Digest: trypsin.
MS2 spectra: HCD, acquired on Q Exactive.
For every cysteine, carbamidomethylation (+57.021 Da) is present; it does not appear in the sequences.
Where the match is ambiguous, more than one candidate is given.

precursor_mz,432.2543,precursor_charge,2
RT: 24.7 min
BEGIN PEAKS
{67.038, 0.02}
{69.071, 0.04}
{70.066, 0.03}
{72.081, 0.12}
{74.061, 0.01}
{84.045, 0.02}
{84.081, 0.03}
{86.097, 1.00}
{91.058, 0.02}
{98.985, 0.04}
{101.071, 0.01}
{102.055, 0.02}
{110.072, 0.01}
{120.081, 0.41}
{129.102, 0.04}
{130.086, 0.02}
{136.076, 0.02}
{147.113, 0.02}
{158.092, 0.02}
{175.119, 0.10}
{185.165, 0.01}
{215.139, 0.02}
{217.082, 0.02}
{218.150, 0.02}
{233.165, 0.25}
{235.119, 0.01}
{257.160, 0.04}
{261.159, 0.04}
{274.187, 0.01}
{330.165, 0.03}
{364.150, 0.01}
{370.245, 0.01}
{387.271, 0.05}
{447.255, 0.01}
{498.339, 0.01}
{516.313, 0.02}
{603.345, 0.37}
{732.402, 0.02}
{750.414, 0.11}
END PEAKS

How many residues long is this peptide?
7 residues long.

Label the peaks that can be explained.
{"86.097": "Imm-L/I", "120.081": "Imm-F", "603.345": "y5", "233.165": "a2", "72.081": "Imm-V", "750.414": "y6", "175.119": "y1", "387.271": "y3", "261.159": "b2", "257.160": "y2-NH3", "330.165": "int(SEI)", "732.402": "y6-H2O", "516.313": "y4", "217.082": "int(SE)", "84.045": "Imm-E-H2O", "102.055": "Imm-E", "158.092": "y1-NH3", "274.187": "y2", "364.150": "int(FSE)", "370.245": "y3-NH3"}

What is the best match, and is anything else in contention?
IFSEIVR 0.99